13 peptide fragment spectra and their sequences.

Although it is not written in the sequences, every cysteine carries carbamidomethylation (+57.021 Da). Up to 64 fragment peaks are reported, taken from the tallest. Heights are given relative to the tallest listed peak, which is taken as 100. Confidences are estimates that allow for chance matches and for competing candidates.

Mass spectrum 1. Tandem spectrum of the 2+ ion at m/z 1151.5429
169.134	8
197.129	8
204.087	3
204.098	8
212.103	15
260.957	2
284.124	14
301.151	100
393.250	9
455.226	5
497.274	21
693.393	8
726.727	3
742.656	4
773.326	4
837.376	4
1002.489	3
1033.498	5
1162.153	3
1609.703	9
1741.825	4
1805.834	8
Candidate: GPDGKGM[+15.9949]NPPSYYTQPVPVPNA
Conf.: 0.90
PTMs: oxidation on M7 | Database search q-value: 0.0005 | Protein: Lipopolysaccharide-induced tumor necrosis factor-alpha factor homolog (Litaf, Q9JLJ0)
Ions assigned: {"internal PV-28": 169.134, "internal PV": 197.129, "y2": 204.098, "internal NP": 212.103, "y3-17": 284.124, "y3": 301.151, "internal PVPV": 393.250, "b5": 455.226, "y5": 497.274, "y7": 693.393, "b8": 773.326, "b15": 1609.703, "b17-64": 1741.825, "b17": 1805.834}

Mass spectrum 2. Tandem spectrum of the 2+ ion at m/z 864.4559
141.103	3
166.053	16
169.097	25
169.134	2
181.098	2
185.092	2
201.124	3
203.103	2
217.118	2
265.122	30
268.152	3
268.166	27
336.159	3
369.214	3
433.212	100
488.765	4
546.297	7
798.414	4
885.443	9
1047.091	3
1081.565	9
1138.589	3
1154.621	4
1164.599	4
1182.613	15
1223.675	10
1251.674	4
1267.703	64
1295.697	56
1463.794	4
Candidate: STPERLNSPVTIPAVM[+15.9949]
Conf.: 0.98
PTMs: oxidation on M16 | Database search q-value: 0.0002 | Protein: Prostaglandin E2 receptor EP4 subtype (Ptger4, P32240)
Ions assigned: {"internal PA-28": 141.103, "y1": 166.053, "internal PA": 169.097, "internal SP": 185.092, "y2-64": 201.124, "y2": 265.122, "internal PAV": 268.166, "y3": 336.159, "y4-64": 369.214, "y4": 433.212, "y5": 546.297, "b7": 798.414, "b8": 885.443, "b10": 1081.565, "a11": 1154.621, "b11-18": 1164.599, "b11": 1182.613, "a12": 1267.703, "b12": 1295.697, "b14": 1463.794}

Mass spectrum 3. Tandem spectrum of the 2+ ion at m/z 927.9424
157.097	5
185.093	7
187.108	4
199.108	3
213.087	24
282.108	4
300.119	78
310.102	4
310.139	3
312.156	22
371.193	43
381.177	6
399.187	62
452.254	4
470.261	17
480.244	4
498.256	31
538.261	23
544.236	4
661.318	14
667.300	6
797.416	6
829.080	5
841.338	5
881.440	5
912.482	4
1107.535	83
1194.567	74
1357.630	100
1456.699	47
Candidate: SPDVVYSPETIEARYE
Conf.: 0.99
PTMs: none | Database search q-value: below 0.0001 | Protein: Inositol-3-phosphate synthase 1 (Isyna1, Q9JHU9)
Ions assigned: {"a2": 157.097, "b2": 185.093, "internal PD": 213.087, "b3-18": 282.108, "b3": 300.119, "internal PDV": 312.156, "a4": 371.193, "b4-18": 381.177, "b4": 399.187, "a5": 470.261, "b5-18": 480.244, "b5": 498.256, "y4": 538.261, "b6": 661.318, "y5": 667.300, "y7": 881.440, "y9": 1107.535, "y10": 1194.567, "y11": 1357.630, "y12": 1456.699}

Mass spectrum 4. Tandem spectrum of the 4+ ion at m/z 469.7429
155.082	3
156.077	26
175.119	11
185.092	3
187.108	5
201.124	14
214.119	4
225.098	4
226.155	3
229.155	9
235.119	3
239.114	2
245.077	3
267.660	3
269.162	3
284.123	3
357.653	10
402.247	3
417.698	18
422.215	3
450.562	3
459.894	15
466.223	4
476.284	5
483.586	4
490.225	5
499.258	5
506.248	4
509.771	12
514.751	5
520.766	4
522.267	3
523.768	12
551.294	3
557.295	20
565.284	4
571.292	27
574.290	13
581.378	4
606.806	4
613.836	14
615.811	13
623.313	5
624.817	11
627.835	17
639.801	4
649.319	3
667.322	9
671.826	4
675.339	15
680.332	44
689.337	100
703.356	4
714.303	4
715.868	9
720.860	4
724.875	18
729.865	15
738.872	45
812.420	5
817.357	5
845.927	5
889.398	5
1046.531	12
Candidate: VGAGHFRSPHTTEVVGGAP
Conf.: 0.90
PTMs: none | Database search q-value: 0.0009 | Protein: Integrin alpha-4 (Itga4, Q00651)
Ions assigned: {"internal SP": 185.092, "y2": 187.108, "internal VGG": 214.119, "internal PH": 235.119, "internal HT": 239.114, "b5": 422.215, "b13(3+)": 459.894, "b10(2+)": 523.768, "b11-18(2+)": 565.284, "b11(2+)": 574.290, "b12-18(2+)": 615.811, "b12(2+)": 624.817, "b13-18(2+)": 680.332, "b13(2+)": 689.337, "b14-18(2+)": 729.865, "b14(2+)": 738.872, "b8": 812.420, "b10": 1046.531}

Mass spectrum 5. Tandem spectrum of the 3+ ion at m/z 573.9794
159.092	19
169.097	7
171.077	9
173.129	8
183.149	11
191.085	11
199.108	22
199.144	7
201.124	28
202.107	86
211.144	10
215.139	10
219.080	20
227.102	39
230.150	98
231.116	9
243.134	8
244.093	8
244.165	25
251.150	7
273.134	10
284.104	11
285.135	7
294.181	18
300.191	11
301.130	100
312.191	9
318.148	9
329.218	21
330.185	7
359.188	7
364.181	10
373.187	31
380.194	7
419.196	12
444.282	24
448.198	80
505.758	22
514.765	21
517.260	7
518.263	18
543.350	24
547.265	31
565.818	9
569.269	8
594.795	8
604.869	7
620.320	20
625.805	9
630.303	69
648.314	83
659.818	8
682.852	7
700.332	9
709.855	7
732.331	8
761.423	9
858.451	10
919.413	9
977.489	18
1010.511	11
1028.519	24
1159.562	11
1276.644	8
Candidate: YHFVTPLTSMVVTKP
Conf.: 0.99
PTMs: none | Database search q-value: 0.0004 | Protein: Inter-alpha-trypsin inhibitor heavy chain H3 (Itih3, Q61704)
Ions assigned: {"internal VT-28": 173.129, "internal PL-28": 183.149, "internal SM-28": 191.085, "internal TP": 199.108, "internal VV": 199.144, "internal VT": 201.124, "internal PL": 211.144, "internal LT": 215.139, "internal SM": 219.080, "internal TK": 230.150, "internal MV": 231.116, "y2": 244.165, "a2": 273.134, "internal HF": 285.135, "internal TPL-18": 294.181, "internal VVT": 300.191, "b2": 301.130, "internal TPL": 312.191, "internal SMV": 318.148, "internal VTK": 329.218, "internal MVV": 330.185, "b6-18(2+)": 364.181, "b6(2+)": 373.187, "internal TSMV": 419.196, "y4": 444.282, "b3": 448.198, "b9-18(2+)": 514.765, "y5": 543.350, "b4": 547.265, "a5": 620.320, "b5-18": 630.303, "b5": 648.314, "y7": 761.423, "b7": 858.451, "b9-18": 1028.519, "b10-18": 1159.562, "b11": 1276.644}

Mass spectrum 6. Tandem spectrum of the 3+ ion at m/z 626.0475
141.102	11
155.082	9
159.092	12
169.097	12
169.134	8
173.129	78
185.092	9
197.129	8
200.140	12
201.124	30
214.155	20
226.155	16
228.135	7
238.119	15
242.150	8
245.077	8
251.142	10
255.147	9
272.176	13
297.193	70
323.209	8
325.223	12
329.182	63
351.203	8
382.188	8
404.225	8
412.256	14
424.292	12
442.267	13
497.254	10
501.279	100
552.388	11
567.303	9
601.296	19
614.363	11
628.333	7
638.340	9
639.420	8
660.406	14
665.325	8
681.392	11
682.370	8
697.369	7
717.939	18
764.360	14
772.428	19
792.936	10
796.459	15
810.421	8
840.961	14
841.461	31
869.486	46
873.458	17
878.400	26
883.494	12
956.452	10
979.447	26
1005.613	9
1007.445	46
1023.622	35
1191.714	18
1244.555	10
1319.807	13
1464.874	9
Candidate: TVQIPKVVKSPSSLPAKP
Conf.: 0.90
PTMs: none | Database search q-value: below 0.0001 | Protein: SLAM family member 7 (Slamf7, Q8BHK6)
Ions assigned: {"a2": 173.129, "b2": 201.124, "y2-18": 226.155, "y3-18": 297.193, "internal PKV": 325.223, "b3": 329.182, "y4": 412.256, "internal PKVV": 424.292, "b4": 442.267, "internal PKVVK": 552.388, "internal PKVVKS": 639.420, "y13-18(2+)": 660.406, "y7-18": 681.392, "y14(2+)": 717.939, "y8": 796.459, "y9": 883.494, "y12-18": 1191.714, "y13-18": 1319.807, "b14": 1464.874}

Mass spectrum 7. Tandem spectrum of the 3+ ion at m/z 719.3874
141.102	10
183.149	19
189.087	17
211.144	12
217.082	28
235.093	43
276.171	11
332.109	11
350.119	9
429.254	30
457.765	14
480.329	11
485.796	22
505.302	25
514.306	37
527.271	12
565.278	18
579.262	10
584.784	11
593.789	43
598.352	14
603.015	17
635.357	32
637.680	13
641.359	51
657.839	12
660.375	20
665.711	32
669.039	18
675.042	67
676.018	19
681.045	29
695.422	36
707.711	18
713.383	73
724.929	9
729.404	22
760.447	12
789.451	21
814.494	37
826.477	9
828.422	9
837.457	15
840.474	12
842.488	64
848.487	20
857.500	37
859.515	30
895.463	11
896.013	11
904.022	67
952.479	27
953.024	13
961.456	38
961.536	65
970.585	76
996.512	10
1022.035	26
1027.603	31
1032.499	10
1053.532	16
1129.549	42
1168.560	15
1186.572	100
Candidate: LPLRSQFKGPAPRETKDTD
Conf.: 0.99
PTMs: none | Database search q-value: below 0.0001 | Protein: Actin-related protein 2/3 complex subunit 3 (Arpc3, Q9JM76)
Ions assigned: {"a2": 183.149, "b2": 211.144, "y2-18": 217.082, "y2": 235.093, "internal FK": 276.171, "y3-18": 332.109, "y3": 350.119, "b4": 480.329, "b8(2+)": 485.796, "b9-18(2+)": 505.302, "b9(2+)": 514.306, "y10(2+)": 565.278, "y5": 579.262, "y11-18(2+)": 584.784, "y11(2+)": 593.789, "b11(2+)": 598.352, "y12(2+)": 657.839, "b6": 695.422, "precursor-18(3+)": 713.383, "b13(2+)": 724.929, "internal PLRSQF": 729.404, "b14(2+)": 789.451, "a7": 814.494, "b7": 842.488, "b16(2+)": 904.022, "b17-17(2+)": 953.024, "y8": 961.456, "b17(2+)": 961.536, "b8": 970.585, "y18(2+)": 1022.035, "b9": 1027.603, "y9": 1032.499, "y10": 1129.549, "y11-18": 1168.560, "y11": 1186.572}

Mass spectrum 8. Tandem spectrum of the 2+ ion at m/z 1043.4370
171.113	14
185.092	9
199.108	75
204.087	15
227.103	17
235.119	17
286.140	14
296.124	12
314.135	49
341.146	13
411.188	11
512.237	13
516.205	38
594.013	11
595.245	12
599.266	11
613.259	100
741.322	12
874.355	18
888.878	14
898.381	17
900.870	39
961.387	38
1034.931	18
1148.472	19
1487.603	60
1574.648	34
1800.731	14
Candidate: TPSPESPDQWSSSSPHSASD
Conf.: 0.90
PTMs: none | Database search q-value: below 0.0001 | Protein: Neurogenic locus notch homolog protein 2 (Notch2, O35516)
Ions assigned: {"a2": 171.113, "internal PS": 185.092, "b2": 199.108, "internal PE": 227.103, "internal PH": 235.119, "b3": 286.140, "internal SPE-18": 296.124, "internal SPE": 314.135, "internal PDQ": 341.146, "internal PSPE": 411.188, "b5": 512.237, "y5": 516.205, "y6-18": 595.245, "b6": 599.266, "y6": 613.259, "y9": 874.355, "b17-18(2+)": 888.878, "y17(2+)": 900.870, "y10": 961.387, "precursor-17(2+)": 1034.931, "y14": 1487.603, "y15": 1574.648, "y17": 1800.731}

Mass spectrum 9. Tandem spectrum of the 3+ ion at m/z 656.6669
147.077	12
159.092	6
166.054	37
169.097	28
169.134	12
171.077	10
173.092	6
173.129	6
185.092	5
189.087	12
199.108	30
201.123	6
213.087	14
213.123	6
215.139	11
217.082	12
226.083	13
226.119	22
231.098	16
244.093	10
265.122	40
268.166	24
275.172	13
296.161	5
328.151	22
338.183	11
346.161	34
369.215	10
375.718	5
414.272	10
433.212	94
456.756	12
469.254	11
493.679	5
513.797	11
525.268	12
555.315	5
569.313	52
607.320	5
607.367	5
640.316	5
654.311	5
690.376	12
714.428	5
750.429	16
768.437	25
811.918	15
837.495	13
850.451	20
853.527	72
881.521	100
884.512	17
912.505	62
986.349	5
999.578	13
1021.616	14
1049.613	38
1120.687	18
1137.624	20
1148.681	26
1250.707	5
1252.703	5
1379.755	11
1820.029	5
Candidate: SLHLRFSAPQIENEPET
Conf.: 0.99
PTMs: none | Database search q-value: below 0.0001
Ions assigned: {"a2": 173.129, "b2": 201.123, "y2-18": 231.098, "y3-18": 328.151, "b3": 338.183, "y3": 346.161, "b8(2+)": 456.756, "b10(2+)": 569.313, "b5": 607.367, "b12(2+)": 690.376, "b14(2+)": 811.918, "a8": 884.512, "b8": 912.505, "b10": 1137.624, "b11": 1250.707, "b12": 1379.755}

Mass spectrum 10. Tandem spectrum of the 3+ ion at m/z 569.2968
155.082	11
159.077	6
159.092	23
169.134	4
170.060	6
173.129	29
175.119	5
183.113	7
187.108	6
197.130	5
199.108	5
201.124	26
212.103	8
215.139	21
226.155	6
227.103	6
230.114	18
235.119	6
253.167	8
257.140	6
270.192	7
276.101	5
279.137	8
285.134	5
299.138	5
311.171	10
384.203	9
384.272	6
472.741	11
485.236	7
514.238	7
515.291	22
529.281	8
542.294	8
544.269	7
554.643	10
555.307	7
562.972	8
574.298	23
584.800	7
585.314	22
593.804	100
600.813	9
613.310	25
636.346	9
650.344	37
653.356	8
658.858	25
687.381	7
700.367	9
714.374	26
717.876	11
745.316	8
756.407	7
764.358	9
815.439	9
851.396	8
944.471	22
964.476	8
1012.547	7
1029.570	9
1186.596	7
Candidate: VTQFHPPHIEIQM[+15.9949]L
Conf.: 0.99
PTMs: oxidation on M13 | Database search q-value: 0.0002 | Protein: Beta-2-microglobulin (B2m, P01887)
Ions assigned: {"a2": 173.129, "b2-18": 183.113, "b2": 201.124, "internal TQ-18": 212.103, "y2-64": 215.139, "internal TQ": 230.114, "internal HP": 235.119, "internal FH-28": 257.140, "internal QM[+15.9949]": 276.101, "y2": 279.137, "internal FH": 285.134, "b3-18": 311.171, "b8(2+)": 472.741, "internal TQFH": 514.238, "b9(2+)": 529.281, "internal PPHIE": 574.298, "b10-18(2+)": 584.800, "a5": 585.314, "b10(2+)": 593.804, "b5": 613.310, "b11(2+)": 650.344, "internal PPHIEI": 687.381, "b12(2+)": 714.374, "b8": 944.471, "y9-64": 1029.570, "b10": 1186.596}

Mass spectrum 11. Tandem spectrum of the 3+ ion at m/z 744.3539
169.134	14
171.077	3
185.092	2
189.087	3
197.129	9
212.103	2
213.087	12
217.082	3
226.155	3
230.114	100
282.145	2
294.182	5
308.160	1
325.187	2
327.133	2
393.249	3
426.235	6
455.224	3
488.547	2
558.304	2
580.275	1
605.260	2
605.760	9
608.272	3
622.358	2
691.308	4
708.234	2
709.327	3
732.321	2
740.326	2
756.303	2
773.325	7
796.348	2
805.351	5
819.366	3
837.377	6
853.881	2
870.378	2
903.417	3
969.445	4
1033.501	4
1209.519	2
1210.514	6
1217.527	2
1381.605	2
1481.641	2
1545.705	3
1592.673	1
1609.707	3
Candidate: GPDGKGM[+15.9949]NPPSYYTQPVPVPN
Conf.: 0.99
PTMs: oxidation on M7 | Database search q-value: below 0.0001 | Protein: Lipopolysaccharide-induced tumor necrosis factor-alpha factor homolog (Litaf, Q9JLJ0)
Ions assigned: {"internal PV-28": 169.134, "internal PS": 185.092, "internal PV": 197.129, "y2-18": 212.103, "y2-17": 213.087, "y2": 230.114, "internal PPS": 282.145, "internal PVP": 294.182, "internal QPV": 325.187, "b4": 327.133, "internal PVPV": 393.249, "y4": 426.235, "b5": 455.224, "internal PPSYY": 608.272, "y6": 622.358, "b8-64": 709.327, "b14-18(2+)": 732.321, "internal PSYYTQ": 740.326, "b8-17": 756.303, "b8": 773.325, "b15-18(2+)": 796.348, "b15(2+)": 805.351, "b16(2+)": 853.881, "b9": 870.378, "b17(2+)": 903.417, "b12": 1217.527, "b14": 1481.641, "b15-64": 1545.705, "b15-17": 1592.673, "b15": 1609.707}

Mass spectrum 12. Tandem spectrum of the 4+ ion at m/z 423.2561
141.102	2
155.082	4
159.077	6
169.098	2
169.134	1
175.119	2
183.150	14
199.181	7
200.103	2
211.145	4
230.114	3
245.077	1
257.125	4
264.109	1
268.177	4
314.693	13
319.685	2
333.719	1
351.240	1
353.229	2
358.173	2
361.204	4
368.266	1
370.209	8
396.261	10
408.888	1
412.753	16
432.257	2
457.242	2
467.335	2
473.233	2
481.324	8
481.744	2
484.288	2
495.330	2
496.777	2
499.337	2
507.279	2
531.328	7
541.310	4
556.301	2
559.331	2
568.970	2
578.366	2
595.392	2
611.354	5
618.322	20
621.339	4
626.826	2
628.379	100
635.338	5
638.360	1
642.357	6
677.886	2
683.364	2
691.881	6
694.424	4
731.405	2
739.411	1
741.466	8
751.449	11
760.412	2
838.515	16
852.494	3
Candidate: TGAQVKGPIPLPVRKE
Conf.: 0.99
PTMs: none | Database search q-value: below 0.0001 | Protein: Small ribosomal subunit protein uS10 (rpsJ, Q2A5H1)
Ions assigned: {"internal GP": 155.082, "b2": 159.077, "internal PI-28": 183.150, "internal AQ": 200.103, "internal PI": 211.145, "b3": 230.114, "internal GAQ": 257.125, "y5(2+)": 314.693, "internal PVR": 353.229, "b4": 358.173, "b8-18(2+)": 361.204, "b8(2+)": 370.209, "internal KGPI": 396.261, "y3": 432.257, "b5": 457.242, "internal PVRK": 481.324, "y4": 531.328, "y5-17": 611.354, "y5": 628.379, "b7": 642.357, "b8": 739.411, "y6": 741.466, "y7": 838.515, "b9": 852.494}

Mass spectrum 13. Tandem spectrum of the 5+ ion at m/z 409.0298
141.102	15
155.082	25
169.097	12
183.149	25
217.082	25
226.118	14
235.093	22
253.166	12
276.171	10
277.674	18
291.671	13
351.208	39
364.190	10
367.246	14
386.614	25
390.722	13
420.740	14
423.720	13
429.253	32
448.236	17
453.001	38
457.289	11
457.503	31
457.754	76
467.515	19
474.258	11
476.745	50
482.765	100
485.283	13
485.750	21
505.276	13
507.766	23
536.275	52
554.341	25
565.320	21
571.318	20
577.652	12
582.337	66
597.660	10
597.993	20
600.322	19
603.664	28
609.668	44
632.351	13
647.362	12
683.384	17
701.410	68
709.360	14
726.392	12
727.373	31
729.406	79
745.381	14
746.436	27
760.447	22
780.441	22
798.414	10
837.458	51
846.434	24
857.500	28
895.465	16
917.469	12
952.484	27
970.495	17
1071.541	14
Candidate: LPLRSQFKGPAPRETKDT
Conf.: 0.90
PTMs: none | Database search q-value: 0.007 | Protein: Actin-related protein 2/3 complex subunit 3 (Arpc3, Q9JM76)
Ions assigned: {"a2": 183.149, "y2-18": 217.082, "y2": 235.093, "y7(2+)": 423.720, "y9(2+)": 507.766, "y10(2+)": 536.275, "y11(2+)": 600.322, "b14-18(2+)": 780.441, "y7": 846.434, "y8": 917.469, "y10": 1071.541}

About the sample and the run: The study identifies MHC class II peptides from Francisella tularensis presented by mouse bone marrow-derived dendritic cells infected with the LVS strain or its dsbA deletion mutant, with lipopolysaccharide-stimulated uninfected cells as controls. It also compares the proteomes of in vitro cultured LVS and LVS dsbA mutant bacteria by label-free quantitation. Digestion enzyme: none used. Instrument | Q Exactive.